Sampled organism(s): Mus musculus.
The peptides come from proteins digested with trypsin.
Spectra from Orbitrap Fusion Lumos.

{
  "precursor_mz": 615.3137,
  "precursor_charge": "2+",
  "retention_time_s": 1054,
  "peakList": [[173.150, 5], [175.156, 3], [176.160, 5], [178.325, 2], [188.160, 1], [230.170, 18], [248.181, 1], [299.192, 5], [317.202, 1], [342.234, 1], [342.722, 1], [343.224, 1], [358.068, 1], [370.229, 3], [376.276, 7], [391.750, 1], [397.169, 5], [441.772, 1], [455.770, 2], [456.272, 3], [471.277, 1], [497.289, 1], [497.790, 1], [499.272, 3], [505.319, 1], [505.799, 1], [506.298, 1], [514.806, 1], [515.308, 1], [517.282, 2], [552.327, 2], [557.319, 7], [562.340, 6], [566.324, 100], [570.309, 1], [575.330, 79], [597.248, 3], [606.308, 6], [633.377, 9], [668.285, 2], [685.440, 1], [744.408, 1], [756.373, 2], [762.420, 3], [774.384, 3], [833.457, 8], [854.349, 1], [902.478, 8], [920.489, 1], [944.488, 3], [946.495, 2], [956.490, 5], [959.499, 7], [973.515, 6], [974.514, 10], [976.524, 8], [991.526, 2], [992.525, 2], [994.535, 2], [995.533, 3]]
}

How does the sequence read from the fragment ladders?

The precursor is at m/z 615.3137, its charge is 2+, and its neutral mass is 1228.613 Da.

Take water plus a proton (19.018) as the start and read the y series from the C-terminus:
y1 376.276: +357.258 = K(+229.16)
y2 505.319: +129.043 = E
y3 562.340: +57.021 = G
y4 633.377: +71.037 = A
y5 762.420: +129.043 = E
y6 833.457: +71.037 = A
Spacing between the final y ion and MH+: 396.16 = S(+79.97) with the terminal +229.16

b series, N-terminal residue first, counted from a proton (1.007):
b1 397.169: +396.162 = S(+79.97) with the terminal +229.16
b3 597.248: +200.079 = a gap that fits A + E (order open)
b4 668.285: +71.037 = A
b? 854.349: +186.064 = a gap that fits W, or A + D, or E + G (order open)
The gap from the last b ion to the whole peptide (MH+, less water) is 357.26, which corresponds to K(+229.16)

The matched sequence, [+229.1629]-S[+79.9663]AEAGEK[+229.1629], has a theoretical mass of 1228.611 Da.

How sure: firm, 99%
Marked peaks:
- whole tag, 230.170
- b2-H3PO4, 370.229
- y1, 376.276
- b1, 397.169
- b3-H3PO4, 499.272
- y2, 505.319
- y3, 562.340
- precursor-H3PO4++, 566.324
- b4-H3PO4, 570.309
- b3, 597.248
- precursor-H2O++, 606.308
- y4, 633.377
- b4, 668.285
- y5-H2O, 744.408
- b6-H3PO4, 756.373
- y5, 762.420
- y6, 833.457
- b6, 854.349